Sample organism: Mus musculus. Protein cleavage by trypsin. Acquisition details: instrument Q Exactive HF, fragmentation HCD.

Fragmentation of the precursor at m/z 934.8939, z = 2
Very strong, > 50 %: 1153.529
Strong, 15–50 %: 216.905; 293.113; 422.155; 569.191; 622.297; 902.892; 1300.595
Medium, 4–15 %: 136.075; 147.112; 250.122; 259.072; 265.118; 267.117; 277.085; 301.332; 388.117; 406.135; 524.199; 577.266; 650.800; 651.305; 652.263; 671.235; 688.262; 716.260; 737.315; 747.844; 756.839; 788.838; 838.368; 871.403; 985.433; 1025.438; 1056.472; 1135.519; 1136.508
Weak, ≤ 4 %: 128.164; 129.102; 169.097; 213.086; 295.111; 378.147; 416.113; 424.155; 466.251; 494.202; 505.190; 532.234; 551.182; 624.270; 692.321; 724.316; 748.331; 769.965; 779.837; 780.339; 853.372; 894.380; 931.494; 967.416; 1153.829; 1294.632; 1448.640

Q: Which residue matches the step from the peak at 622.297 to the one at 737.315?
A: The peaks are 115.018 apart, matching aspartate (D) with residue mass 115.027.

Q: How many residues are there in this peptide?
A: It contains 15 residues.

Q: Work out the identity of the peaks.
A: 147.112 y1 +K; 250.122 y2 +C; 622.297 y5 +SRE; 737.315 y6 +D; 838.368 y7 +T; 985.433 y8 +F; 1056.472 y9 +A; 1153.529 y10 +P; 577.266 y10++; 1300.595 y11 +F; 650.800 y11++; 724.316 y12++ +M(ox); 788.838 y13++ +E; 853.372 y14++ +E; 293.113 b2 +YE; 422.155 b3 +E; 569.191 b4 +M(ox); 716.260 b5 +F; 129.102 y1-H2O; 967.416 y8-H2O; 1135.519 y10-H2O; 1136.508 y10-NH3; 692.321 y12-CH4SO++; 756.839 y13-CH4SO++; 779.837 y13-H2O++; 780.339 y13-NH3++; 505.190 b4-CH4SO; 551.182 b4-H2O; 652.263 b5-CH4SO; 265.118 a2; 688.262 a5; 902.892 p-CH4SO++; 169.097 int. PA; 259.072 int. EM(ox)-H2O; 267.117 int. M(ox)F-CO; 277.085 int. EM(ox); 295.111 int. M(ox)F; 424.155 int. EM(ox)F; 136.075 Y immonium; 651.305 y11++ iso1

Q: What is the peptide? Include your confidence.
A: YEEM(ox)FPAFTDSRECK
Estimated probability: 0.99
Alternatives: -

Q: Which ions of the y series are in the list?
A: y1, y2, y5, y6, y7, y8, y9, y10, y11, y12, y13 and y14.

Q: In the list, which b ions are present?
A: b2, b3, b4 and b5.

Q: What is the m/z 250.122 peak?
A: m/z 250.122 is identified as y2, representing the last 2 residues (CK), charge 1+.